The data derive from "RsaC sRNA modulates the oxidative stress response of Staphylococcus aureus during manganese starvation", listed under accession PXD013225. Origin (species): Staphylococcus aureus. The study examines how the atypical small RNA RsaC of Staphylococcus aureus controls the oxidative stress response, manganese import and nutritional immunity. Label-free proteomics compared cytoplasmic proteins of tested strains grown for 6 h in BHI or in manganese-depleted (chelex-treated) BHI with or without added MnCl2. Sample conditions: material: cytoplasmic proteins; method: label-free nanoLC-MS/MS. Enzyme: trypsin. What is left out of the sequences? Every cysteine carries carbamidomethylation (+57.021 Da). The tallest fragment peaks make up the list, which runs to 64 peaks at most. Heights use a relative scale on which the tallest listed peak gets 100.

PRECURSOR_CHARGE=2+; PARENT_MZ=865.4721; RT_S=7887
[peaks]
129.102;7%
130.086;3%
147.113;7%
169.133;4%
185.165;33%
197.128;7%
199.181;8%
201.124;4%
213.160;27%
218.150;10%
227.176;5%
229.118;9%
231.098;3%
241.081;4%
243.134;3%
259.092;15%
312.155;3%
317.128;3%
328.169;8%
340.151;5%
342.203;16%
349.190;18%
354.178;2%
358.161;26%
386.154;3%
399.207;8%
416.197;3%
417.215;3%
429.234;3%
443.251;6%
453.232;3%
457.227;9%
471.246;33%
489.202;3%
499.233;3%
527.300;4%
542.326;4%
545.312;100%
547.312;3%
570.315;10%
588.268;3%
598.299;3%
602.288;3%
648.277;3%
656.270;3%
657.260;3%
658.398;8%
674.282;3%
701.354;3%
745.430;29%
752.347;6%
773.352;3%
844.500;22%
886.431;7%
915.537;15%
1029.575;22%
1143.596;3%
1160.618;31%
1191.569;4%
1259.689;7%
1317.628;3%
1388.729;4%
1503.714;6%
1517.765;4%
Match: IVEEVMNAVSIPVMAK
Conf.: 90%
Molecular formula: C76H132N18O23S2; Monoisotopic mass: 1728.9154 Da; Matched intensity: 86%; Bonds covered: 13 of 15; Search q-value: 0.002; Protein: Pyridoxal 5'-phosphate synthase subunit PdxS (pdxS, P60797); Position in protein: 67-82; Observed mass: 1728.930 Da
Interpreted peaks: 545.31 = y5, 185.17 = a2, 471.25 = b4, 1160.62 = y11, 745.43 = y7, 213.16 = b2, 358.16 = internal VEE, 1029.58 = y10, 844.50 = y8, 349.19 = y3, 342.20 = b3, 259.09 = internal EE, 915.54 = y9, 570.32 = b5, 218.15 = y2, 457.23 = internal VEEV, 229.12 = internal VE, 658.40 = y6, 399.21 = internal PVMA, 328.17 = internal PVM, 1259.69 = y12, 886.43 = b8, 129.10 = y1-18, 147.11 = y1, 197.13 = internal PV, 443.25 = a4, 340.15 = internal VEE-18, 1517.77 = y14, 241.08 = internal EE-18, 1388.73 = y13, 201.12 = y2-17, 169.13 = internal PV-28, 317.13 = internal MNA, 416.20 = internal VMNA, 130.09 = y1-17, 701.35 = b6, 489.20 = internal EEVM, 231.10 = internal EE-28, 453.23 = b4-18, 1143.60 = y11-17